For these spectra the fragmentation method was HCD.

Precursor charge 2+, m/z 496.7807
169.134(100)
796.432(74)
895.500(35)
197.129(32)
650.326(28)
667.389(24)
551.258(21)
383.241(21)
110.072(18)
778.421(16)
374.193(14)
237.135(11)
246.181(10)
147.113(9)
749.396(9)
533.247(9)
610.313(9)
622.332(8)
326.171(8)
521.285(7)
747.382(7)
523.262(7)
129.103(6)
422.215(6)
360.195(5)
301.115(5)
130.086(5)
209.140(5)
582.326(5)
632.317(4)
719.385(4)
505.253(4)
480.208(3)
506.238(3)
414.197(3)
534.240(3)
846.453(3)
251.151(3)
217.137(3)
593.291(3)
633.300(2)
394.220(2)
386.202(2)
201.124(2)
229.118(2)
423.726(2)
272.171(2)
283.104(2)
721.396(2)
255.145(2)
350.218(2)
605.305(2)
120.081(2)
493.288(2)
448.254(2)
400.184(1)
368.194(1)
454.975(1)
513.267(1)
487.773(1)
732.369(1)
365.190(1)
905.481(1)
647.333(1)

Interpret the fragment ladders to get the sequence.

Precursor m/z 496.7807 at 2+ works out to 991.547 Da neutral mass.

y series, read from the C-terminus, beginning at water plus a proton (19.018):
y1 147.113: +128.095 = K
y2 246.181: +99.068 = V
y3 383.241: +137.060 = H
y? 667.389: +284.148 = maybe Q + R; order not shown
y? 796.432: +129.043 = E
y? 895.500: +99.068 = V
From the last y ion up to MH+: 97.05 = P

The b-ion series, read from the N-terminus, with a start of 1.007 (one proton):
b2 197.129: +196.122 = maybe P + V; order not shown
b3 326.171: +129.042 = E
b? 747.382: +421.211 = an unassigned stretch
b? 846.453: +99.071 = V
How far from the last b ion to MH+ minus water? 128.09 = K

That gives PVE<284.148>HVK; these steps do not settle the rest.

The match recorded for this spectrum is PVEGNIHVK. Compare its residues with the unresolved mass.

284.148 = GNI (calculated 284.148)
Calculated mass 991.545 Da; observed 991.547 Da.

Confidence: 99%
Labelled peaks:
110.072 → immonium H
129.103 → y1-18
130.086 → y1-17
147.113 → y1
169.134 → a2
197.129 → b2
201.124 → internal VE-28
209.140 → internal HV-28
229.118 → internal VE
237.135 → internal HV
246.181 → y2
251.151 → internal IH
283.104 → internal EGN-18
301.115 → internal EGN
326.171 → b3
350.218 → internal IHV
365.190 → b7-18^2
374.193 → b7^2
383.241 → y3
400.184 → internal VEGN
414.197 → internal EGNI
422.215 → internal GNIH
423.726 → b8^2
448.254 → y8^2
480.208 → b5-17
487.773 → precursor-18^2
593.291 → b6-17
667.389 → y6
719.385 → a7
747.382 → b7
778.421 → y7-18
796.432 → y7
846.453 → b8
895.500 → y8